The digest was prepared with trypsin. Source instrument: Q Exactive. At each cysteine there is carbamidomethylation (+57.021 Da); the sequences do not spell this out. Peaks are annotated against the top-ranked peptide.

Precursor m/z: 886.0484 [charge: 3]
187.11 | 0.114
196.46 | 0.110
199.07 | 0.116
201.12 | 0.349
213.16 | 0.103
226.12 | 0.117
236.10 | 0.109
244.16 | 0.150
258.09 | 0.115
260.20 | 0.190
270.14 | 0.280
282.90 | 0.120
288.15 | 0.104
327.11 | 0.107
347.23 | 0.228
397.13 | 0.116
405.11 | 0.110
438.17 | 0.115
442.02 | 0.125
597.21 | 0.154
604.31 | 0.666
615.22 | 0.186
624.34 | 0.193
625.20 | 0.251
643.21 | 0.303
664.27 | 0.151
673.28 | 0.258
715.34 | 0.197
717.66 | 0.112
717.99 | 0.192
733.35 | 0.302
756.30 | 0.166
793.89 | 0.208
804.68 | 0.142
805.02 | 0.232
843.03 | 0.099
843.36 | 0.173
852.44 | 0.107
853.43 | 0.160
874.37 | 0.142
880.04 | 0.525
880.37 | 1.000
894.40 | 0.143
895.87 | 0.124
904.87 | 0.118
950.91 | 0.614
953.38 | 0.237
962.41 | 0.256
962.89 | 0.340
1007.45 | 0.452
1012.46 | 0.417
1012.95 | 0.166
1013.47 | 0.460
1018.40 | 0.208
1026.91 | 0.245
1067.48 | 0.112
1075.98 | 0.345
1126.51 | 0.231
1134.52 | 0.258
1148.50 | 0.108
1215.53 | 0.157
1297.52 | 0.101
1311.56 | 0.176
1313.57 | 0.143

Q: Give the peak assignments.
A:
m/z 260.20: y2 +LK
m/z 347.23: y3 +S
m/z 604.31: y5 +PC
m/z 733.35: y6 +E
m/z 962.41: y8 +ND
m/z 1148.50: y9 +W
m/z 1311.56: y10 +Y
m/z 950.91: y15^2+
m/z 1007.45: y16^2+ +I
m/z 1075.98: y17^2+ +H
m/z 1126.51: y18^2+ +T
m/z 804.68: y19^3+ +C
m/z 843.03: y20^3+ +D
m/z 405.11: b3 +EDC
m/z 643.21: b5 +TH
m/z 756.30: b6 +I
m/z 673.28: b11^2+
m/z 904.87: b14^2+ +YWN
m/z 1026.91: b16^2+ +DE
m/z 715.34: y6-H2O
m/z 1067.48: y17-NH3^2+
m/z 625.20: b5-H2O
m/z 664.27: b11-H2O^2+
m/z 895.87: b14-H2O^2+
m/z 953.38: b15-H2O^2+
m/z 1018.40: b16-NH3^2+
m/z 615.22: a5
m/z 880.04: precursor-H2O^3+
m/z 880.37: precursor-NH3^3+
m/z 201.12: internal-SL
m/z 258.09: internal-PC
m/z 805.02: y19^3+ 13C
m/z 843.36: y20^3+ 13C

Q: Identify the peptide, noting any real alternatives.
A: EDCTHINFRGDYWNDEPCSLK 0.99